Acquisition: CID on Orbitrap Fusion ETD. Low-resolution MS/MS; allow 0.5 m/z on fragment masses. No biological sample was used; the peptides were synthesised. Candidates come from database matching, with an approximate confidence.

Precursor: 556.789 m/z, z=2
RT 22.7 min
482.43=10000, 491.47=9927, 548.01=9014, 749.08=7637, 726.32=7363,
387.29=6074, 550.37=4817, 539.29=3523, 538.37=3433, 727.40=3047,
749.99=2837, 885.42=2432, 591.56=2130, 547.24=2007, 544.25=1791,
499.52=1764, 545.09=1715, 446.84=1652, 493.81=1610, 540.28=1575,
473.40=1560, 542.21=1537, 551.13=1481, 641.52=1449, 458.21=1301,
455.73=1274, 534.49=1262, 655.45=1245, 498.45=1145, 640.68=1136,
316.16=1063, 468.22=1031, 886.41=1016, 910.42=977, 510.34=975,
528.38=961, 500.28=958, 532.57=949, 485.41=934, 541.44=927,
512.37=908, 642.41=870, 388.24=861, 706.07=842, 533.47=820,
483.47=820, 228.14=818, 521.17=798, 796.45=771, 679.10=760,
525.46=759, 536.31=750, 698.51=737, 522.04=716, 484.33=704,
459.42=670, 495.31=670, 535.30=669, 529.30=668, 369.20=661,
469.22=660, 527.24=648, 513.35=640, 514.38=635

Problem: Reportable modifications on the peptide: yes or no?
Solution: No.

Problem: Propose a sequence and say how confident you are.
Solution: ARPAGSDAPSAL
Assignment confidence: confident, 99%

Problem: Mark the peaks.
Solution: y4+ 387.29, y5+ 458.21, y10+ 885.42, y11++ 521.17, b2+ 228.14, b7+ 655.45, b8+ 726.32, b10+ 910.42, b11++ 491.47, y4-H2O+ 369.20, prec-H2O++ 548.01, y4+ isotope 388.24, b8+ isotope 727.40, y10+ isotope 886.41